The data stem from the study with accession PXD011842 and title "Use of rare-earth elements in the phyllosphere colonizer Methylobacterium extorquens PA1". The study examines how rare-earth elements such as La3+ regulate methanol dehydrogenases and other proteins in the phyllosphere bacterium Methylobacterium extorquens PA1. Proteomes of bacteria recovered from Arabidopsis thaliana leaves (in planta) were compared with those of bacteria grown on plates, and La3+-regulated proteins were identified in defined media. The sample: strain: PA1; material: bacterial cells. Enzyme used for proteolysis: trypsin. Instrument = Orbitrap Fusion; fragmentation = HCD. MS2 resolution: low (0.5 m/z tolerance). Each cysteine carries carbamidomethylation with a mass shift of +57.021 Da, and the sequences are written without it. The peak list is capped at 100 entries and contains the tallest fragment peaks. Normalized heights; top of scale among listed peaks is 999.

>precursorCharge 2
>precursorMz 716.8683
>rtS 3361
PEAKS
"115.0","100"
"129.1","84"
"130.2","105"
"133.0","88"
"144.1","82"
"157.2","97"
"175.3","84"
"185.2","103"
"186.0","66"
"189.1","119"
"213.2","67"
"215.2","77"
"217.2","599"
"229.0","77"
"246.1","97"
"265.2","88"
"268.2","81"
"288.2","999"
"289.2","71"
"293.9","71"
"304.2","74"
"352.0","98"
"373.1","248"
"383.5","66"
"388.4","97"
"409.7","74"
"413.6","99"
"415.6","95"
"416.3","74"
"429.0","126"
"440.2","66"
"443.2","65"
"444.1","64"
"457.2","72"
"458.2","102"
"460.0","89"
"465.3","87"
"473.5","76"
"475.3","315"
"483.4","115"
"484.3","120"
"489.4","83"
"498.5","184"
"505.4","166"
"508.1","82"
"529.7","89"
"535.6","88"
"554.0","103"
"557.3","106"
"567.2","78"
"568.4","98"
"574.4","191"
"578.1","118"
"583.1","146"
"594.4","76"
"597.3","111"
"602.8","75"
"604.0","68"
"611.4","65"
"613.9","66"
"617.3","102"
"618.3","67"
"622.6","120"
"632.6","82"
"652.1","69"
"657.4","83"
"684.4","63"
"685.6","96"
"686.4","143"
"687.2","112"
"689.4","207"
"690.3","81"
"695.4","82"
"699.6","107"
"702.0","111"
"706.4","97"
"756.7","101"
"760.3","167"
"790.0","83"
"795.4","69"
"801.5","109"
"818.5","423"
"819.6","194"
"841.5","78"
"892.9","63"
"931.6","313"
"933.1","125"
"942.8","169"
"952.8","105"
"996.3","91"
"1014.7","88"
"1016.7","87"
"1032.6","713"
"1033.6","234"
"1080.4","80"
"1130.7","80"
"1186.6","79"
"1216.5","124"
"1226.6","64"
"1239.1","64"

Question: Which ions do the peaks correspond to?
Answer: [(175.3, "y_1"), (388.4, "y_4"), (475.3, "y_5"), (574.4, "y_6"), (689.4, "y_7"), (818.5, "y_8"), (409.7, "y_8^2"), (931.6, "y_9"), (1032.6, "y_10"), (217.2, "b_2"), (288.2, "b_3"), (157.2, "y_1-H2O"), (484.3, "b_5-H2O"), (597.3, "b_6-H2O"), (841.5, "b_8-H2O"), (189.1, "a_2"), (690.3, "y_7+i"), (819.6, "y_8+i"), (1033.6, "y_10+i")]

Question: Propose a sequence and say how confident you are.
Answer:
  SEAITIEDVSGGVR - 0.99

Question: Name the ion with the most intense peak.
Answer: The peak at m/z 288.2 belongs to b_3, i.e. the first 3 residues (SEA), charge 1+.